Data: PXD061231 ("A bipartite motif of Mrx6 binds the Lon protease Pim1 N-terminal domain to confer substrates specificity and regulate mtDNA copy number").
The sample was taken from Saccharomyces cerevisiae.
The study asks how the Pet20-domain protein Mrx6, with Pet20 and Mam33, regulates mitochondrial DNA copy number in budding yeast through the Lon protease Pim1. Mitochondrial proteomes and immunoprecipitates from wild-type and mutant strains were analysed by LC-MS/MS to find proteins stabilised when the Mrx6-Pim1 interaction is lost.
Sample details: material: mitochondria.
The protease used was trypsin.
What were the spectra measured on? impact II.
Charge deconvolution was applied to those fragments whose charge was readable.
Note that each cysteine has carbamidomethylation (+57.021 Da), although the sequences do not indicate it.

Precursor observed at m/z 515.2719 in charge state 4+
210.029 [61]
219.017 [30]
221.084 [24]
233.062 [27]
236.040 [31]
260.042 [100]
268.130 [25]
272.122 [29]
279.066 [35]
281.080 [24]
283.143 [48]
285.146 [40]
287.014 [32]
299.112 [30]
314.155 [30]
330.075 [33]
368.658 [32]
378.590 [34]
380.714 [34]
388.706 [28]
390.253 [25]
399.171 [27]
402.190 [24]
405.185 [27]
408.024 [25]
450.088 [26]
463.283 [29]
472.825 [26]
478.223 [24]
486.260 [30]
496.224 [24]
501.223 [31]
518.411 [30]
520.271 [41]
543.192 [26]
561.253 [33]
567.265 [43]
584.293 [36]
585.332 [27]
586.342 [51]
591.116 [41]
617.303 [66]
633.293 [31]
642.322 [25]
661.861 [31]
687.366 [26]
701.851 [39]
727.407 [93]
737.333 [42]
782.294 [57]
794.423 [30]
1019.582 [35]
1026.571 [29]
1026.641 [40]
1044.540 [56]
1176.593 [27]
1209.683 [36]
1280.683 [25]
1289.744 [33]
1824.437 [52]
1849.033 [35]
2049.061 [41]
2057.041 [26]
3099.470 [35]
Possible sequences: {"SRLLDAAVVGQEHYDVASK": 0.60}
Precursor neutral mass: 2057.058 Da
Marked peaks:
210.029 [61] = n/a
219.017 [30] = n/a
221.084 [24] = n/a
233.062 [27] = n/a
236.040 [31] = n/a
260.042 [100] = n/a
268.130 [25] = n/a
272.122 [29] = n/a
279.066 [35] = n/a
281.080 [24] = n/a
283.143 [48] = n/a
285.146 [40] = n/a
287.014 [32] = n/a
299.112 [30] = n/a
314.155 [30] = n/a
330.075 [33] = n/a
368.658 [32] = n/a
378.590 [34] = n/a
380.714 [34] = n/a
388.706 [28] = n/a
390.253 [25] = n/a
399.171 [27] = n/a
402.190 [24] = n/a
405.185 [27] = n/a
408.024 [25] = n/a
450.088 [26] = n/a
463.283 [29] = b_9(2+)
472.825 [26] = n/a
478.223 [24] = n/a
486.260 [30] = n/a
496.224 [24] = n/a
501.223 [31] = n/a
518.411 [30] = n/a
520.271 [41] = n/a
543.192 [26] = n/a
561.253 [33] = n/a
567.265 [43] = y_10(2+)
584.293 [36] = n/a
585.332 [27] = b_5
586.342 [51] = n/a
591.116 [41] = n/a
617.303 [66] = n/a
633.293 [31] = n/a
642.322 [25] = n/a
661.861 [31] = n/a
687.366 [26] = n/a
701.851 [39] = y_13(2+)
727.407 [93] = b_7
737.333 [42] = n/a
782.294 [57] = n/a
794.423 [30] = n/a
1019.582 [35] = n/a
1026.571 [29] = n/a
1026.641 [40] = n/a
1044.540 [56] = n/a
1176.593 [27] = n/a
1209.683 [36] = n/a
1280.683 [25] = n/a
1289.744 [33] = n/a
1824.437 [52] = n/a
1849.033 [35] = n/a
2049.061 [41] = n/a
2057.041 [26] = n/a
3099.470 [35] = n/a